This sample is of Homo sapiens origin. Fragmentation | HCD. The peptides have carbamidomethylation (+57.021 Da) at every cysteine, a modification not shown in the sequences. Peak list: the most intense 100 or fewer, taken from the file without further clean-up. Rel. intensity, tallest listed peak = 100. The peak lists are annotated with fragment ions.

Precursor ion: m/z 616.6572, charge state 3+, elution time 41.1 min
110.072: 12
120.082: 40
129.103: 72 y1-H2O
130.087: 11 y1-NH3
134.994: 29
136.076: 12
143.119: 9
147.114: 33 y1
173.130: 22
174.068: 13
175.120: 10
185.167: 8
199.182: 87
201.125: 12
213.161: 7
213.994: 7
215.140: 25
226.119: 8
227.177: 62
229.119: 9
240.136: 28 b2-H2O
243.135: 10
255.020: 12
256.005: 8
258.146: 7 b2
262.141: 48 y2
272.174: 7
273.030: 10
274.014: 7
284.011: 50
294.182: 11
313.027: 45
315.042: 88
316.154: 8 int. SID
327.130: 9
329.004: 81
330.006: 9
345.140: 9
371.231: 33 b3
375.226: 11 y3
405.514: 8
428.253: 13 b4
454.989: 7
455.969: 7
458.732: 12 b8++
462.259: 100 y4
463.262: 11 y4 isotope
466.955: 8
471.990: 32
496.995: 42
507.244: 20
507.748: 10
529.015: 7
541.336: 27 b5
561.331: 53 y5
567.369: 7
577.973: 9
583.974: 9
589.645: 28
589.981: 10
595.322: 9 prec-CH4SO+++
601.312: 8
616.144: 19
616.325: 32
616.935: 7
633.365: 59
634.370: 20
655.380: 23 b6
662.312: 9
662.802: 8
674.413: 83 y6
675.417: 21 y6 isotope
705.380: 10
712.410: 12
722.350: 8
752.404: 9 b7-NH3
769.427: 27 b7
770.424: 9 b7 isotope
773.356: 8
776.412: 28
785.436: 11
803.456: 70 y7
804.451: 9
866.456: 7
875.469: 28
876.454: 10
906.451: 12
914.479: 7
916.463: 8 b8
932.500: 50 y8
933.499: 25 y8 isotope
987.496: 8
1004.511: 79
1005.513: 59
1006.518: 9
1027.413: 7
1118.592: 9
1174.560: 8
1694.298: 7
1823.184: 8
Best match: KELGLNNM(+15.99)EELVSIDK (near certain)
Mods: oxidation on M8
Chemical formula: C78H134N20O29S
Monoisotopic mass: 1846.9346 Da
Precursor error: +8.2 ppm
Explained intensity: 36%
Bond coverage: 14 of 15
Source protein: Leucine-rich repeat neuronal protein 2 (LRRN2, O75325)
Protein positions: 288-303
Protein's organism: Homo sapiens
Precursor neutral mass: 1846.950 Da